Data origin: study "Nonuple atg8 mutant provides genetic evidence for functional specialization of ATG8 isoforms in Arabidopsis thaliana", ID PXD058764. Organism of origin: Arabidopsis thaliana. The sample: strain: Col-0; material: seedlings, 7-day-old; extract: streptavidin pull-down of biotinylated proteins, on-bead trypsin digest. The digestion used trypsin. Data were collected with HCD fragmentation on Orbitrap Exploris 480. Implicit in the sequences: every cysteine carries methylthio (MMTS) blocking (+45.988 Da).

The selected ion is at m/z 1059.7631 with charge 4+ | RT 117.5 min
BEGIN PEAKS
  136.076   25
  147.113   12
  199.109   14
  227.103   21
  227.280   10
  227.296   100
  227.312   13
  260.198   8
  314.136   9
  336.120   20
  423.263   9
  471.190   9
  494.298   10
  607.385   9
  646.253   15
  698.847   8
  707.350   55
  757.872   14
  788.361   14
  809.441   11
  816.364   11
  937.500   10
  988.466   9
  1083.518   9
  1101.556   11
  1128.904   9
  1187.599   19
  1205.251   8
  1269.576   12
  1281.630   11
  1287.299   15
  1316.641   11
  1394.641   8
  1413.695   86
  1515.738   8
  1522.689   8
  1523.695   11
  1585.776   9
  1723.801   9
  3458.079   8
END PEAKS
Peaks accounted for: 147.113 y1, 260.198 y2, 423.263 y3, 494.298 y4, 607.385 y5, 809.441 y7, 937.500 y8, 1187.599 y10, 1316.641 y11, 1413.695 y12, 707.350 y12 2+, 757.872 y13 2+, 1585.776 y14, 336.120 b3, 646.253 b5, 816.364 b7, 1083.518 b20 2+, 1269.576 b24 2+, 698.847 y12-NH3 2+, 1723.801 b16-H2O, 788.361 a7, 199.109 int(TP), 227.103 int(PE), 314.136 int(PES), 136.076 imm. Y
Plausible peptides:
  YGDYFGITVAGYPEAHPDVIEADGLATPESYQSDLAYLK	very likely
Mods: none | Calculated mass: 4234.9899 Da | Explained intensity: 64% | Bond coverage: 17 of 38 | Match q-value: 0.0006 | Residues whose order the peaks leave open: Y1-D3, Y4-F5, G6-I7, T8-I20, E21-G24, S30-Y31, S33-D34